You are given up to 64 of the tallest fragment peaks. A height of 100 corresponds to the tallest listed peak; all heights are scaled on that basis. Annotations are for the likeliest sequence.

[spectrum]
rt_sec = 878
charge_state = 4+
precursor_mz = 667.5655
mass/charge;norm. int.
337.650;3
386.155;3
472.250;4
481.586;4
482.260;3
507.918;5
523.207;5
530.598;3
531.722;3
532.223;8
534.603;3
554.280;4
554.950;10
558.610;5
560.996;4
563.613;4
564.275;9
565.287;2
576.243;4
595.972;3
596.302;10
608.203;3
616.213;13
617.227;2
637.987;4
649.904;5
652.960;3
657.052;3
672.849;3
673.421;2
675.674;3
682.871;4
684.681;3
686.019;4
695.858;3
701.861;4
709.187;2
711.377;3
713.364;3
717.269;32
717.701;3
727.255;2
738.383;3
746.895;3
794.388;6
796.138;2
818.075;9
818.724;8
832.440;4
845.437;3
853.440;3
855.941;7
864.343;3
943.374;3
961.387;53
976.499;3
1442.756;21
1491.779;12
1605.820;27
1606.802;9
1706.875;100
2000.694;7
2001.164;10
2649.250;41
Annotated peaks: b5 472.250; b14(3+) 481.586; y9(2+) 531.722; y5 616.213; b19(3+) 684.681; b14-17(2+) 713.364; y6 717.269; y21(3+) 794.388; b16-17(2+) 845.437; y7 864.343; y8-18 943.374; y8 961.387; b14 1442.756; b15 1605.820; b16 1706.875
Hits:
1. SQAGKTGFGQPRQVYTPFTDDTHE 90%
Error: -1.2 ppm
Intensity explained: 52%
Cleavages seen: 8 of 23
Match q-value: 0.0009
Source protein: Calponin-like protein OV9M (clik-1, Q23050)
Residues: 336-359
Order not shown by the fragments: S1-A3, G4-K5, T6-V14, D20-E24

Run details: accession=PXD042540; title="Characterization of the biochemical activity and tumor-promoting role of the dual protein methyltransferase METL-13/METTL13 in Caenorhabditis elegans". Taxon: Caenorhabditis elegans. Proteolytic enzyme: Glu-C.